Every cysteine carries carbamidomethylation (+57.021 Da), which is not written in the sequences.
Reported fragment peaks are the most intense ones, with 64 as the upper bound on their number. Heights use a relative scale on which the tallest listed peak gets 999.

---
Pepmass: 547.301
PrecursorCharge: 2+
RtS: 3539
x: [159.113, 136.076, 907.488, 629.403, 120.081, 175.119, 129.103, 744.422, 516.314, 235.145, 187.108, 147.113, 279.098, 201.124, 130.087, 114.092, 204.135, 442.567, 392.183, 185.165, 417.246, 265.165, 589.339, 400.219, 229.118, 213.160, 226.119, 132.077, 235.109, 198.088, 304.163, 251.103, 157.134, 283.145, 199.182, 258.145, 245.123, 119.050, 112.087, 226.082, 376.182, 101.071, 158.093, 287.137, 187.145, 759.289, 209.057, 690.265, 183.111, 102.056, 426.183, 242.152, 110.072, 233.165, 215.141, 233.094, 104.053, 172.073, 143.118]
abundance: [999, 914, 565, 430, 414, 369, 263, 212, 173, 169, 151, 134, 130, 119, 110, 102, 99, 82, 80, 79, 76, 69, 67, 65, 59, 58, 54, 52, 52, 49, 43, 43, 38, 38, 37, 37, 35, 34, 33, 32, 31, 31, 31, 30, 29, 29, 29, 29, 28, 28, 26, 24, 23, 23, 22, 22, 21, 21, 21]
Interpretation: SVYDLVLER [very high, 99%]
Elemental formula: C49H80N12O16; Share of listed intensity explained: 66%; Bonds covered: 7 of 8; Protein match: Aspartate ammonia-lyase (HMPREF9195_00168, A0AA87NP35); Residues: 432-440; Observed mass: 1092.587 Da
Interpreted peaks: [(159.11, "a2"), (136.08, "imm Y"), (907.49, "y7"), (629.40, "y5"), (175.12, "y1"), (744.42, "y6"), (516.31, "y4"), (187.11, "b2"), (279.10, "int. YD"), (201.12, "int. DL-CO"), (392.18, "int. YDL"), (185.17, "int. LV-CO"), (417.25, "y3"), (400.22, "y3-NH3"), (229.12, "int. DL"), (213.16, "int. LV"), (304.16, "y2"), (251.10, "int. YD-CO"), (112.09, "imm R-NH3"), (158.09, "y1-NH3"), (287.14, "y2-NH3"), (102.06, "imm E")]

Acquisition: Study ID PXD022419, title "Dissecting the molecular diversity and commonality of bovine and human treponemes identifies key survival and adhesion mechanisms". Recorded for this sample: organism: Treponema sp. T19; material: cell pellet. The digesting enzyme was trypsin. The instrument in this experiment was Q Exactive.